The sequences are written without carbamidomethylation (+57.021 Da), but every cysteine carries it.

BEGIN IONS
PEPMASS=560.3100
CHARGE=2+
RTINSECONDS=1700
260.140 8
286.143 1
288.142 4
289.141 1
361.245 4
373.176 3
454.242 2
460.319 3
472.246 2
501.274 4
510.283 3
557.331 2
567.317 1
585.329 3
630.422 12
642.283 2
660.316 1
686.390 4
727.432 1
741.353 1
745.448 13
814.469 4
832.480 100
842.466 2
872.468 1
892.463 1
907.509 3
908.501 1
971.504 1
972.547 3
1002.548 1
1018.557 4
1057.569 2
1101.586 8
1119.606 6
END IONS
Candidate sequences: {"TWSDGLVLTK": "99%"}
Molecular formula: C51H82N12O16; Monoisotopic mass: 1118.5972 Da; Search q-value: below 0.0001; Protein's organism: Phytophthora nicotianae; Order taken from the database: G5-L6, L8-K10
Peak identities:
260.140,a2+
286.143,DGL internal
361.245,y3+
373.176,SDGL internal
460.319,y4+
501.274,y9-NH3++
630.422,y6+
642.283,b6-H2O+
727.432,y7-H2O+
741.353,b7-H2O+
745.448,y7+
814.469,y8-H2O+
832.480,y8+
1018.557,y9+
1119.606,precursor+

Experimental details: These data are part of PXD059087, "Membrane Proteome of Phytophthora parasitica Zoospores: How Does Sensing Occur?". Sample organism: Phytophthora nicotianae. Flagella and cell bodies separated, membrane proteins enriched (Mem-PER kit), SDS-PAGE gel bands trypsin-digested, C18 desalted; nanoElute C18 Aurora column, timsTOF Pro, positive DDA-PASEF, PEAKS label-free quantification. Conditions of this sample: material: zoospore flagella membrane fraction; time: zoospore stage; medium: V8 liquid medium, then 2% water agar for 7 days, zoospores released in water; extract: membrane-enriched (Mem-PER), SDS-PAGE gel band in-gel tryptic digest. The proteins were cleaved with trypsin. Acquired on timsTOF Pro.